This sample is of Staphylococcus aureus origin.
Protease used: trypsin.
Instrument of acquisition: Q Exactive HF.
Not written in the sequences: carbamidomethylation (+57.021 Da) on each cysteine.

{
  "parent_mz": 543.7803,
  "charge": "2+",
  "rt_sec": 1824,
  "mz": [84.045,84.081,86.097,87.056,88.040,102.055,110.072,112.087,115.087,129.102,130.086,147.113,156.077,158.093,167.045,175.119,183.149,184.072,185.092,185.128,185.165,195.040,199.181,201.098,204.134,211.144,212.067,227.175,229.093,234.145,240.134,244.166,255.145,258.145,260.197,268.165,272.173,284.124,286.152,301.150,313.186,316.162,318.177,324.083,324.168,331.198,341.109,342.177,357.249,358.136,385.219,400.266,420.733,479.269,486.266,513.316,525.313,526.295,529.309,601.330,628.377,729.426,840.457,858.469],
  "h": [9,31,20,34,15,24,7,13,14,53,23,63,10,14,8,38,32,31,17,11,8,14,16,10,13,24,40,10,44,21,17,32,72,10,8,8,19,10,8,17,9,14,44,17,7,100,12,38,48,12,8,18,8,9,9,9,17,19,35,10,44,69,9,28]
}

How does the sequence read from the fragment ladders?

In neutral form, the 2+ precursor at m/z 543.7803 has a mass of 1085.546 Da.

y ladder from the C-terminus, baseline water + proton = 19.018:
y1 147.113: +128.095 = K
y2 244.166: +97.053 = P
y3 400.266: +156.100 = R
y4 529.309: +129.043 = E
y5 628.377: +99.068 = V
y6 729.426: +101.049 = T
y7 858.469: +129.043 = E
How far from the last y ion to MH+? 228.08 = a mass that would fit M + P, or N + N

b series, reading in from the N-terminus, initial value a proton (1.007):
b2 229.093: +228.086 = a mass that would fit M + P, or N + N
b3 358.136: +129.043 = E

From these steps alone: <gap 228.086>ETVERPK.

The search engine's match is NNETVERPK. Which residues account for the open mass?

228.086: NN, 228.086 by calculation
Calculated mass 1085.547 Da; observed 1085.546 Da.

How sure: very high, 99%
Assigned peaks: 84.05: imm(E-18), 84.08: imm(K-17), 87.06: a1, 102.06: imm(E), 112.09: imm(R-17), 129.10: y1-18, 130.09: y1-17, 147.11: y1, 201.10: a2, 212.07: b2-17, 229.09: b2, 244.17: y2, 341.11: b3-17, 358.14: b3, 385.22: internal VER, 400.27: y3, 420.73: y7-18^2, 486.27: internal TVER, 529.31: y4, 628.38: y5, 729.43: y6, 840.46: y7-18, 858.47: y7